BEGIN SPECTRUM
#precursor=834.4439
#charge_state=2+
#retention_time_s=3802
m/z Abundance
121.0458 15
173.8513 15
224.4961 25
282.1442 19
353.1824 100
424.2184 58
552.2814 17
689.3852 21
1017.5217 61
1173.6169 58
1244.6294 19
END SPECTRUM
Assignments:
282.1442: b3
353.1824: b4
424.2184: b5
552.2814: b7
689.3852: y7
1017.5217: y10
1173.6169: y12
Proposed peptides:
- [-17.0265]-QGLAAAGVNVDASALATR (prob. 0.90)
PTMs: cyclisation to pyroglutamate on the N-terminus | Chemical formula: C70H118N22O25 | Error: +5.6 ppm | Explained intensity: 82% | Bonds covered: 7 of 17 | From protein: Carrier domain-containing protein (SMACR_07671, A0A8S9A141) | Residues: 607-624 | Protein's organism: Sordaria macrospora

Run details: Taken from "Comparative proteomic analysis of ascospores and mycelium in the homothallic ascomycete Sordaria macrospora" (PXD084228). The sample was obtained from Sordaria macrospora. Recorded for this sample: genotype: wild type; medium: SWG medium. Proteins were digested with trypsin. The mass spectrometer used was Q Exactive HF, with HCD as the fragmentation method.